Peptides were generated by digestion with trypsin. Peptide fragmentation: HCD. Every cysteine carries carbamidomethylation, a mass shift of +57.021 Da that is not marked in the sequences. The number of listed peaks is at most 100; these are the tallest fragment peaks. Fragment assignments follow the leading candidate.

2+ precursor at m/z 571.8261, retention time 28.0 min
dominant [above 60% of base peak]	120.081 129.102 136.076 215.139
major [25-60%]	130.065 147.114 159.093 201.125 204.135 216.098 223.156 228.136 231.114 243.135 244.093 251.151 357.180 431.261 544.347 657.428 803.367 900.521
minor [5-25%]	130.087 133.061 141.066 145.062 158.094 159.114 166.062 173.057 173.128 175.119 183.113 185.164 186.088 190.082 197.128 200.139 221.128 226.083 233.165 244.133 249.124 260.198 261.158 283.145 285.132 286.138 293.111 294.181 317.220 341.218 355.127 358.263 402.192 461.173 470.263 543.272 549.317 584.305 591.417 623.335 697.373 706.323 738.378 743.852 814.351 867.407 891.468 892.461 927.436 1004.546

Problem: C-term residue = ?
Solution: K, lysine.

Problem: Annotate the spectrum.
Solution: y1 +K = 147.11, y2 +G = 204.14, y3 +I = 317.22, y4 +N = 431.26, y5 +I = 544.35, y6 +I = 657.43, y8 +NE = 900.52, b2 +LE = 243.14, b3 +N = 357.18, y1-H2O = 129.10, y1-NH3 = 130.09, a2 = 215.14, internal IIN = 341.22, internal NEII = 470.26

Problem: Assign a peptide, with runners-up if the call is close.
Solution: LENEIINIGK
ID confidence: 0.99

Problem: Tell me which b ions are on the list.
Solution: b2 and b3.

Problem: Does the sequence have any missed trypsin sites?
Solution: No.

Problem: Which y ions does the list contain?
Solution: y1, y2, y3, y4, y5, y6 and y8.